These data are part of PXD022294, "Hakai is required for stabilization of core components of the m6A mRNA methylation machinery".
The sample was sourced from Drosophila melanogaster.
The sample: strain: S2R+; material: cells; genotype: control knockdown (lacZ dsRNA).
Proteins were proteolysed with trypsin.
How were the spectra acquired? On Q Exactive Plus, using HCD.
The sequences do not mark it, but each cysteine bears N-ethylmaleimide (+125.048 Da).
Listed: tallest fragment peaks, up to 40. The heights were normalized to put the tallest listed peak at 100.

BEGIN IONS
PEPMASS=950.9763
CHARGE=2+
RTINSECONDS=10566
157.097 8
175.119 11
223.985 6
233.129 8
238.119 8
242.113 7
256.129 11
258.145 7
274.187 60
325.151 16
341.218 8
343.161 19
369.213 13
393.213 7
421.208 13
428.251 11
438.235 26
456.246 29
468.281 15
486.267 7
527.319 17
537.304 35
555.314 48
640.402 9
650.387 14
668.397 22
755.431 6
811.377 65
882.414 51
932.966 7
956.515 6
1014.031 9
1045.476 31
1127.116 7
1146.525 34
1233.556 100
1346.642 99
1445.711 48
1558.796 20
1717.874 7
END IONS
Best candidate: SPGTLVISTYAPCPDVR (prob. 0.99)
Modifications: only the fixed ones
Calculated mass: 1899.9400 Da
Precursor error: -1.1 ppm
Bond coverage: 12 of 16
Taxon: Drosophila melanogaster
Measured neutral mass: 1899.938 Da
Assignments:
y10	1233.556
y11	1346.642
y6	811.377
y2	274.187
y7	882.414
b6	555.314
y12	1445.711
b6-18	537.304
y9	1146.525
y8	1045.476
b5	456.246
b5-18	438.235
b7	668.397
y13	1558.796
b4	343.161
a6	527.319
b4-18	325.151
internal PGTLV	468.281
b7-18	650.387
internal PGTL	369.213
y1	175.119
a5	428.251
internal PGT	256.129
a7	640.402
a2	157.097
internal PGT-18	238.119
b3	242.113
y4	486.267
b8	755.431